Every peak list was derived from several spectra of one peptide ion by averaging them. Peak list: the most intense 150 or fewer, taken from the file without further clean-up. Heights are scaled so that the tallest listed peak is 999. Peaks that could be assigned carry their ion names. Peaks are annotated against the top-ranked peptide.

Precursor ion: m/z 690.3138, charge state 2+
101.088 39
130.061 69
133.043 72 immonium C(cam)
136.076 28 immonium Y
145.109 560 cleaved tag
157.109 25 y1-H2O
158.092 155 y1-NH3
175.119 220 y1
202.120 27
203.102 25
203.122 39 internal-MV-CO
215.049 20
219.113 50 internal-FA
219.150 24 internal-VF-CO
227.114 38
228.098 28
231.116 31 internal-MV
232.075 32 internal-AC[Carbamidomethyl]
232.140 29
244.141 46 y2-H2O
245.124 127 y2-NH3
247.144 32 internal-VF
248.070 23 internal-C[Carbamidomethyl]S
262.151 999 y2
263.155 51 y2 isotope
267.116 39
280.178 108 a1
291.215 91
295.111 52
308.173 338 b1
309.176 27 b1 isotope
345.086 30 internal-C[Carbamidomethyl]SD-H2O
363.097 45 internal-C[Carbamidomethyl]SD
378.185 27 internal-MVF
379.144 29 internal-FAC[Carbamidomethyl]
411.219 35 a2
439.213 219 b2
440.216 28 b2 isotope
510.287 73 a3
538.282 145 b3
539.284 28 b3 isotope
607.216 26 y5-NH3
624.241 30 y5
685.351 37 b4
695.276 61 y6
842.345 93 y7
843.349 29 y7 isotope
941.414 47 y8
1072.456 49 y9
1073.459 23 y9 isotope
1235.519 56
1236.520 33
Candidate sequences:
- [iTRAQ4plex]-YMVFAC[Carbamidomethyl]SDSR, very high, 99%
Formula: C56[13C]3H90N15[15N]O18S2
Monoisotopic mass: 1378.6131 Da

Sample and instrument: The analysed material came from Arabidopsis thaliana. Fragmented by HCD.